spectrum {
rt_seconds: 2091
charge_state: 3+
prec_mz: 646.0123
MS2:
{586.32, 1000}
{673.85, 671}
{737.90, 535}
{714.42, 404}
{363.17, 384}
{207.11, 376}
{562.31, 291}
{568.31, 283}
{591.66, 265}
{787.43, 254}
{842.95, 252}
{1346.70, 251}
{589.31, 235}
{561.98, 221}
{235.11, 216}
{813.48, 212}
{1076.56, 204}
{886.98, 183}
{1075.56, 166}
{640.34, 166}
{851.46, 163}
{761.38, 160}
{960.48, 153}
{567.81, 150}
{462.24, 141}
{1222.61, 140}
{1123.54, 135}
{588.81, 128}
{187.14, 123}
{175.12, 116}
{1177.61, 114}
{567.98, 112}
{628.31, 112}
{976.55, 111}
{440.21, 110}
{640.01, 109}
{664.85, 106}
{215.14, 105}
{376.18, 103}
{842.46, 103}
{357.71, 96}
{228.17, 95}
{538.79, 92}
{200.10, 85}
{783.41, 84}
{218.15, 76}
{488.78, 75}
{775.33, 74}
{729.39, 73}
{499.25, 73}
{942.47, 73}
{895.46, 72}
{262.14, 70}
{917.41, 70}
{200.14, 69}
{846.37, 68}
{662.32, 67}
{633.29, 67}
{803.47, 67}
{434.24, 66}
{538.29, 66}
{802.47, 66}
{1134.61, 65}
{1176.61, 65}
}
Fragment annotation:
y2 +DK	262.14
y3 +N	376.18
y5 +PL	586.32
y6 +K	714.42
y6++	357.71
y7 +V	813.48
y8 +Y	976.55
y8++	488.78
y10 +GT	1134.61
y10++	567.81
y12 +PD	1346.70
y12++	673.85
y13++ +K	737.90
y14++ +V	787.43
y15++ +Q	851.46
y15+++	567.98
y16++ +A	886.98
y16+++	591.66
b2 +YA	235.11
b3 +Q	363.17
b4 +V	462.24
b9	960.48
b10 +Y	1123.54
b11 +V	1222.61
b16++	895.46
y5-H2O	568.31
y12-H2O++	664.85
y13-NH3++	729.39
y15-H2O++	842.46
y15-NH3++	842.95
b9-H2O	942.47
a2	207.11
a4	434.24
parent-H2O+++	640.01
parent-NH3+++	640.34
int. AQ	200.10
int. VK	228.17
int. PLND	440.21
int. PDGTYV	633.29
Rank 1: YAQVKPDGTYVKPLNDK (99%)
Precursor mass error: +2.5 ppm | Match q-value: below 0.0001

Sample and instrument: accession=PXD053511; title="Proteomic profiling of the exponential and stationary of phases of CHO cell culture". Sampled organism(s): Cricetulus griseus. Sample conditions: strain: CHO-K1GS (non-antibody producing); material: cell pellet; medium: CD FortiCHO with 4 mM L-glutamine; treatment: cycloheximide before harvest; dose: 100 µg/ml for 5 min; time: 96 h (exponential phase). The enzyme used for digestion was trypsin. Fragmentation: HCD; instrument: Orbitrap Eclipse.